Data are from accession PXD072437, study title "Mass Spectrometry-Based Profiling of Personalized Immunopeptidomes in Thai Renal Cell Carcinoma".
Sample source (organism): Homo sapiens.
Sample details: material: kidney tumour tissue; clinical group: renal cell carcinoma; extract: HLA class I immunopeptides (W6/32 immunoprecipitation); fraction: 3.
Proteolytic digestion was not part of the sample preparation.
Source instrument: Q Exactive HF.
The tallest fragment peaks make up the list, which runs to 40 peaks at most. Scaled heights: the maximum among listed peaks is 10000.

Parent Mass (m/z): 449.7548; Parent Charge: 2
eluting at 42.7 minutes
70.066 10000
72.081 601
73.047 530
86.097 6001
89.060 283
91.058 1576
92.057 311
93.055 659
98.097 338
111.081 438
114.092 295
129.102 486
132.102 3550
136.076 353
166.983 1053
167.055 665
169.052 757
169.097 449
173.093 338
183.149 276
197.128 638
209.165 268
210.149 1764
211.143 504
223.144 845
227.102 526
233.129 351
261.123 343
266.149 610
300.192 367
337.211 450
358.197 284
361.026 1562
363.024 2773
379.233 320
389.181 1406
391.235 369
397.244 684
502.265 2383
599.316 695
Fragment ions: 132.102 y1 +L; 300.192 y3 +PA; 397.244 y4 +P; 211.143 b2 +LP; 502.265 b4 +YQ; 599.316 b5 +P; 114.092 y1-18; 379.233 y4-18; 183.149 a2; 169.097 int(PA); 233.129 int(PY-28); 261.123 int(PY); 266.149 int(PPA); 389.181 int(PYQ); 70.066 imm P; 86.097 imm L/I; 136.076 imm Y
Top hit: LPYQPPAL, probability 80%; else ITWTPPAI, probability 15%
The fragments do not clearly separate these candidates.
Measured neutral mass: 897.495 Da